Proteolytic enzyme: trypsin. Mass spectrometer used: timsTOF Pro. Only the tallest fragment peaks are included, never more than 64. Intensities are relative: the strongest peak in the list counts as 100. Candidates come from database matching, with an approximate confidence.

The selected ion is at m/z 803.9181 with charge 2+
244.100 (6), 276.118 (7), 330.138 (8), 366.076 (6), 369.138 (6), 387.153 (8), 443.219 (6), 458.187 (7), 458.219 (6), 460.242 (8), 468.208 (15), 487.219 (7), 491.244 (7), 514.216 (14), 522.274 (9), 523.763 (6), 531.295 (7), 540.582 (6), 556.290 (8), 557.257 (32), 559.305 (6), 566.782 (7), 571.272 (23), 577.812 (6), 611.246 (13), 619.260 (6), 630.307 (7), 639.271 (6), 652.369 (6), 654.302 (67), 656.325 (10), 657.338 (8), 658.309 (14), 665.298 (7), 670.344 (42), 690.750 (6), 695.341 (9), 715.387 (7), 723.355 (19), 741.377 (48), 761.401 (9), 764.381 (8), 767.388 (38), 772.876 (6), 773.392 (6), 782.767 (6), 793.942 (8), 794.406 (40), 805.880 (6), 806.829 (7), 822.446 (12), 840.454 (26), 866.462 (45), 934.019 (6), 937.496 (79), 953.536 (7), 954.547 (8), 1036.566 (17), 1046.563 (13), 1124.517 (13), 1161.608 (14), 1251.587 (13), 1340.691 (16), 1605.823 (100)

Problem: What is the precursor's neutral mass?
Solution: 1605.822 Da, where the mass equals 2 times (m/z − 1.00728).

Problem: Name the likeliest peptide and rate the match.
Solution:
- AIEEQVAVIYC(+57.02)GVR, confident

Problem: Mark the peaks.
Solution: y8 at 937.496, y5 at 654.302, b7 at 741.377, y7 at 866.462, b6 at 670.344, y6 at 767.388, b8 at 840.454, b5 at 571.272, b7-H2O at 723.355, y9 at 1036.566, b8-H2O at 822.446, internal-EEQ at 387.153, b9 at 953.536, y4 at 491.244, b4 at 443.219